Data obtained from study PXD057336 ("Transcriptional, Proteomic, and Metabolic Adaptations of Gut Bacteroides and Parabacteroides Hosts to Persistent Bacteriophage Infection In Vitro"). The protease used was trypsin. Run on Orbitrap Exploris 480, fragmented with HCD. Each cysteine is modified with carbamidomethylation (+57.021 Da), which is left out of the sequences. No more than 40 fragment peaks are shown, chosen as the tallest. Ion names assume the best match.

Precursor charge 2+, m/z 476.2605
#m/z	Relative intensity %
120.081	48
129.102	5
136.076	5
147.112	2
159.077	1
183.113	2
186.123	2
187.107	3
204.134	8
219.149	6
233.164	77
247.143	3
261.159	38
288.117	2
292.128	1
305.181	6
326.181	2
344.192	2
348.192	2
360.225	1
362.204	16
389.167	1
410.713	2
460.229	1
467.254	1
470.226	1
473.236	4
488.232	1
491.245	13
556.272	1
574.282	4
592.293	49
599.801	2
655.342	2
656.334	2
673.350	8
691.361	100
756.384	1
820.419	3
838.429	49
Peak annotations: y1+ at 147.112 | y2+ at 204.134 | y3+ at 305.181 | y4+ at 362.204 | y5+ at 491.245 | y6+ at 592.293 | y7+ at 691.361 | y8+ at 838.429 | b2+ at 261.159 | b3+ at 360.225 | y1-H2O+ at 129.102 | y2-H2O+ at 186.123 | y2-NH3+ at 187.107 | y4-H2O+ at 344.192 | y5-H2O+ at 473.236 | y6-H2O+ at 574.282 | y7-H2O+ at 673.350 | y8-H2O+ at 820.419 | y8-H2O++ at 410.713 | a2+ at 233.164 | prec-H2O++ at 467.254 | internal-GT at 159.077 | internal-FV-CO at 219.149 | internal-FV at 247.143 | internal-TEG at 288.117 | internal-FVT at 348.192 | internal-TEGT at 389.167 | imm. F at 120.081
Suggested sequence: IFVTEGTGK, firm
Modified residues: none; Formula: C43H70N10O14; Intensity explained: 95%; Bond coverage: 8 of 8; From protein: Small ribosomal subunit protein uS9 (rpsI, A0A139LT84); Protein positions: 17-25